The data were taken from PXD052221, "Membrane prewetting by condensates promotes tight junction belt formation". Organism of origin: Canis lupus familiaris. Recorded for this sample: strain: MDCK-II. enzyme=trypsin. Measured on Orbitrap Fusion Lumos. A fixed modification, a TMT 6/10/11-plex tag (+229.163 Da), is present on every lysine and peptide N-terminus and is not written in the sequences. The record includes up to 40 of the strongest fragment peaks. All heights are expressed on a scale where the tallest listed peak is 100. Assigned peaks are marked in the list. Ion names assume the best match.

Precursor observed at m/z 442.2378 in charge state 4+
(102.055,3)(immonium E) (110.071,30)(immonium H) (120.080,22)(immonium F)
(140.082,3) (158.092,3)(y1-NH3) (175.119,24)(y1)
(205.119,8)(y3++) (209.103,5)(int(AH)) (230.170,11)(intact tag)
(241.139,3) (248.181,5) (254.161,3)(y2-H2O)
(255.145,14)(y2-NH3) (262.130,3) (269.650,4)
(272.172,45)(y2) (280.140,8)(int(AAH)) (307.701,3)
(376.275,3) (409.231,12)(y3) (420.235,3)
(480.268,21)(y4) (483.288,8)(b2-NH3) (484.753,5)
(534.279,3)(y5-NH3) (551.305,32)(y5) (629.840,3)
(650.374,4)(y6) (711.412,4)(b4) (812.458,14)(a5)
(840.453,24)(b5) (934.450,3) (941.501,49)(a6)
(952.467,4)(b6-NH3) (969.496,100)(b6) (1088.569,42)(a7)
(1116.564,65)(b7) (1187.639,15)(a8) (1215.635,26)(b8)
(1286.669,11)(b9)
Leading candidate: NRPNEEFVAAHPR (prob. 0.99)
Modifications: only the fixed ones; Precursor mass error: -0.1 ppm; Share of listed intensity explained: 94%; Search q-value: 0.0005; Protein match: Tubulin-specific chaperone E (TBCE, A0A8C0MKZ7); Position in protein: 405-417; Precursor neutral mass: 1764.922 Da; Order not shown by the fragments: N1-N4